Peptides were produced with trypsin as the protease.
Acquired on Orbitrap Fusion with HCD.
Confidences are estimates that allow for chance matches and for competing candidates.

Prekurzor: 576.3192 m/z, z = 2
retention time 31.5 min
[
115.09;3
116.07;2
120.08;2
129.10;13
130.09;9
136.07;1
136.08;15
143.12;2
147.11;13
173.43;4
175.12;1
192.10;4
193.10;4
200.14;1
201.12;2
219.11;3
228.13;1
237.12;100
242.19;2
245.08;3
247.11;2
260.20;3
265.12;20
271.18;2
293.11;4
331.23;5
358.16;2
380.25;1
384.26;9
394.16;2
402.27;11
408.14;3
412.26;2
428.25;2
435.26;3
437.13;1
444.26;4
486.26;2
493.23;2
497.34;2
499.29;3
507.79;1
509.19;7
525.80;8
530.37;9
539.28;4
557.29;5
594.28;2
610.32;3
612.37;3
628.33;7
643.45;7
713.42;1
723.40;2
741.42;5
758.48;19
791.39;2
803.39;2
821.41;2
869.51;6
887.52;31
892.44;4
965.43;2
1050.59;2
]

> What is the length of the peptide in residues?
Length: 10 residues.

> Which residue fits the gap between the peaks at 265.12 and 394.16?
The match is glutamate (E): gap 129.04, residue mass 129.04.

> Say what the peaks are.
129.10 (y1-H2O), 130.09 (y1-NH3), 136.08 (imm. Y), 147.11 (y1), 200.14 (int(KA)), 237.12 (a2), 242.19 (y2-H2O), 245.08 (int(ED)), 247.11 (b2-H2O), 260.20 (y2), 265.12 (b2), 271.18 (int(KAA)), 293.11 (int(YE)), 331.23 (y3), 358.16 (int(EDI)), 384.26 (y4-H2O), 394.16 (b3), 402.27 (y4), 408.14 (int(YED)), 428.25 (int(DIKA)), 435.26 (y8-H2O++), 444.26 (y8++), 486.26 (int(EDIK)), 509.19 (b4), 525.80 (y9++), 530.37 (y5), 643.45 (y6), 758.48 (y7), 803.39 (b7-H2O), 821.41 (b7), 869.51 (y8-H2O), 887.52 (y8), 892.44 (b8), 1050.59 (y9)

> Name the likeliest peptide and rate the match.
TYEDIKAAIK [99%]

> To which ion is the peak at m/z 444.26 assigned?
That peak, m/z 444.26, is y8++: the last 8 residues (EDIKAAIK), charge 2+.

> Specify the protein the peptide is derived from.
Glyceraldehyde-3-phosphate dehydrogenase (A3FMH0, Beta vulgaris), residues 256 to 265.

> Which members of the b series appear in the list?
b2, b3, b4, b7 and b8.

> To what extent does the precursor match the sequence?
The calculated value is m/z 576.3190, and the resulting error is +0.4 ppm.